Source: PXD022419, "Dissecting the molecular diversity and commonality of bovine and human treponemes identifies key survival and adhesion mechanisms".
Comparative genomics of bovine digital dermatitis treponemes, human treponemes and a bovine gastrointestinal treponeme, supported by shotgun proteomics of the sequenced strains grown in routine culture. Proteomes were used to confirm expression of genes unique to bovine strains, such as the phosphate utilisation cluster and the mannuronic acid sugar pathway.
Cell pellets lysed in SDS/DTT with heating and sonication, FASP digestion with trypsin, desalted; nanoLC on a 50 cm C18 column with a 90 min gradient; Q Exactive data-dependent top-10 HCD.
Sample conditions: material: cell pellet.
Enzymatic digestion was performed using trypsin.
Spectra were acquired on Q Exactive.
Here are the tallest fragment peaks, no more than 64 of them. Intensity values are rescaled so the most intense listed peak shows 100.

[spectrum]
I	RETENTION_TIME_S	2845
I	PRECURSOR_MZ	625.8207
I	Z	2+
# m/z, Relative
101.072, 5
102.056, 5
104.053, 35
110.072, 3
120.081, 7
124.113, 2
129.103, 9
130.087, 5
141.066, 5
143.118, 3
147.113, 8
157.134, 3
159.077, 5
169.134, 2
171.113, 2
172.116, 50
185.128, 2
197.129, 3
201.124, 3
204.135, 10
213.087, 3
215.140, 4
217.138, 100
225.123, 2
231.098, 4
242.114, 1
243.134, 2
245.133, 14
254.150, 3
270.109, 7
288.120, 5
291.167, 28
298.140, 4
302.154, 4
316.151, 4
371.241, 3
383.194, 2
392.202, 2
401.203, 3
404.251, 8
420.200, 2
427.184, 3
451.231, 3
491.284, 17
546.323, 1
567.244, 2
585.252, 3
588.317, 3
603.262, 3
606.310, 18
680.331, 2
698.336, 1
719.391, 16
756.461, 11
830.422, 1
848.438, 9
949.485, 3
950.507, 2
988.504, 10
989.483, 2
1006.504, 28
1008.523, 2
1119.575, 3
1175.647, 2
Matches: {"MLGTEIDSLSGK": "99%"}
Modified residues: none
Molecular formula: C52H91N13O20S
Monoisotopic mass: 1249.6224 Da
Precursor error: +3.6 ppm
Share of listed intensity explained: 74%
Backbone bonds with an ion: 10 of 11
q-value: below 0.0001
Source protein: Methyl-accepting chemotaxis protein signaling domain protein (TPHV1_310010, A0A0B7H0D0)
Residues whose order the peaks leave open: M1-L2
Annotated peaks: 147.113 = y1+, 204.135 = y2+, 291.167 = y3+, 404.251 = y4+, 491.284 = y5+, 606.310 = y6+, 719.391 = y7+, 848.438 = y8+, 949.485 = y9+, 1006.504 = y10+, 245.133 = b2+, 302.154 = b3+, 129.103 = y1-H2O+, 130.087 = y1-NH3+, 830.422 = y8-H2O+, 988.504 = y10-H2O+, 989.483 = y10-NH3+, 217.138 = a2+, 141.066 = internal-GT-H2O, 143.118 = internal-LG-CO, 159.077 = internal-GT, 171.113 = internal-LG, 201.124 = internal-SL, 213.087 = internal-TE-H2O, 215.140 = internal-EI-CO, 225.123 = internal-EI-H2O, 231.098 = internal-TE, 243.134 = internal-EI, 270.109 = internal-GTE-H2O, 288.120 = internal-GTE, 298.140 = internal-IDS-H2O, 316.151 = internal-IDS, 401.203 = internal-LGTE, 102.056 = E immonium, 104.053 = M immonium